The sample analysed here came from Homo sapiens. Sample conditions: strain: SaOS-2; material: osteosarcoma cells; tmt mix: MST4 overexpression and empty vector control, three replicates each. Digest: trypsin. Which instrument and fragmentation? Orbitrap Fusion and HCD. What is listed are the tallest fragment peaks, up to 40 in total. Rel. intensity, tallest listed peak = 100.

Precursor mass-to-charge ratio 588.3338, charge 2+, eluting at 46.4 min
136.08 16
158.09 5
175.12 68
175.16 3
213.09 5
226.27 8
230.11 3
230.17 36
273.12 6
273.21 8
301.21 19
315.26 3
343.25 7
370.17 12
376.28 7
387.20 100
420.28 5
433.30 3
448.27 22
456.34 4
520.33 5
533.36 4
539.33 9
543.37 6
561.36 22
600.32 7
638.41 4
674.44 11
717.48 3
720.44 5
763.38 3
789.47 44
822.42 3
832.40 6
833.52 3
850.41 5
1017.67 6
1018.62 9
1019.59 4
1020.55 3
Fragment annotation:
158.09  y1-NH3
175.12  y1
213.09  int(DP)
230.17  whole tag
273.12  y2-NH3
273.21  a1
301.21  b1
370.17  y3-NH3
387.20  y3
420.28  a2
448.27  b2
533.36  a3
561.36  b3
674.44  b4
789.47  b5
Match: (tmt)-AFLLDPDR
ID confidence: 99%
PTMs: a TMT 6/10/11-plex tag on the N-terminus
Molecular formula: C51[13C]4H87N12[15N]O15
Monoisotopic mass: 1174.6549 Da
Error: -1.6 ppm
Explained intensity: 73%
From protein: Protein HGH1 homolog (HGH1, Q9BTY7)
Position in protein: 191-198
Precursor neutral mass: 1174.653 Da
Order not fixed by the main ion series: P6-D7